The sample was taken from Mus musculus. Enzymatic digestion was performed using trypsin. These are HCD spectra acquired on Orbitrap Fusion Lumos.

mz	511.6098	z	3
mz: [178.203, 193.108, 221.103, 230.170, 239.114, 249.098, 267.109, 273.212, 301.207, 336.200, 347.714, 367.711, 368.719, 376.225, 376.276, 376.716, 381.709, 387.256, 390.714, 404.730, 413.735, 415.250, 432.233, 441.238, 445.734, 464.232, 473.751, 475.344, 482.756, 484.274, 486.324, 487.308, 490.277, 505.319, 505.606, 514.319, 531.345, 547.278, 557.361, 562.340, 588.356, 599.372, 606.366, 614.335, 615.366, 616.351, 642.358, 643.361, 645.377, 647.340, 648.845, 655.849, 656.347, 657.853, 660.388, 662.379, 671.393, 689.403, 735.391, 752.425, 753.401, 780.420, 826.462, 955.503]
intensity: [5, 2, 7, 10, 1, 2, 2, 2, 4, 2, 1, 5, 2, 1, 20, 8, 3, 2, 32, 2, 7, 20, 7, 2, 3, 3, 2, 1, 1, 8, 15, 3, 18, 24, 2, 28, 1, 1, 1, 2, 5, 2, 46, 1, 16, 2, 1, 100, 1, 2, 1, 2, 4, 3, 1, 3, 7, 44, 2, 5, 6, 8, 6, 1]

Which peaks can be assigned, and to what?
643.361 (b4), 606.366 (y3), 689.403 (y4-CH4SO), 390.714 (b5++), 514.319 (b3), 505.319 (y2), 376.276 (y1), 415.250 (b2), 490.277 (precursor-CH4SO+++), 615.366 (a4), 486.324 (a3), 230.170 (cleaved tag), 780.420 (b5), 413.735 (y5-CH4SO++), 826.462 (y5-CH4SO), 753.401 (y4), 588.356 (y3-H2O), 752.425 (a5), 301.207 (b1), 445.734 (y5++), 487.308 (y2-H2O), 464.232 (b6++), 381.709 (b5-H2O++), 387.256 (a2), 267.109 (int EH), 735.391 (y4-H2O), 249.098 (int EH-H2O), 505.606 (precursor-H2O+++), 273.212 (a1), 239.114 (int EH-CO), 955.503 (y6-CH4SO)

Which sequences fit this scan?
[TMT6plex]-ANVEHM[Oxidation]TEK[TMT6plex] (99%)